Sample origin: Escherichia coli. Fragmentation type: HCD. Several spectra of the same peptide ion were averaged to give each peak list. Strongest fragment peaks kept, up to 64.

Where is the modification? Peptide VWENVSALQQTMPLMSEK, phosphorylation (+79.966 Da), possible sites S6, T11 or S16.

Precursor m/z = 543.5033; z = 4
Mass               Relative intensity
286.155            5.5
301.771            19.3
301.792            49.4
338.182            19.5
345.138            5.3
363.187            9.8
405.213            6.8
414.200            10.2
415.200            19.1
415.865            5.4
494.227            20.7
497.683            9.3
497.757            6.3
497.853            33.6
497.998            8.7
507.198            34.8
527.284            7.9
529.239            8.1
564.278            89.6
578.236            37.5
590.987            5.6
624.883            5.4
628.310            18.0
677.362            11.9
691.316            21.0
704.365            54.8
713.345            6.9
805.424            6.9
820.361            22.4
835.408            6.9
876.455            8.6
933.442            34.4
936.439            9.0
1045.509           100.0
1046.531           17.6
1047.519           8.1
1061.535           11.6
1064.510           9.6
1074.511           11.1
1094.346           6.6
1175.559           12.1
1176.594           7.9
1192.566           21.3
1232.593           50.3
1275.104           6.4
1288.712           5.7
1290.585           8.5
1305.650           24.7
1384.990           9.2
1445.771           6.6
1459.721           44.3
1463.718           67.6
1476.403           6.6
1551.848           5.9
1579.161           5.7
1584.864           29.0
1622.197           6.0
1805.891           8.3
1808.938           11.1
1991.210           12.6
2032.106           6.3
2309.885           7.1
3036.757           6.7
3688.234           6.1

Looking at y(9) at 1064.510, y(10) at 1192.566 and y(11) at 1305.650, the match is with S6, not with T11. y(6) at 704.365, y(10) at 1192.566 and y(11) at 1305.650 can be matched with the modification on S6, but not with it on S16. The residue carrying it is S6: VWENVS[Phospho]ALQQTMPLMSEK.

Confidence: 0.99
Peak identities: 286.155 b(2), 363.187 y(3), 415.200 b(3), 494.227 y(4), 529.239 b(4), 628.310 b(5), 704.365 y(6), 835.408 y(7), 936.439 y(8), 1064.510 y(9), 1192.566 y(10), 1305.650 y(11)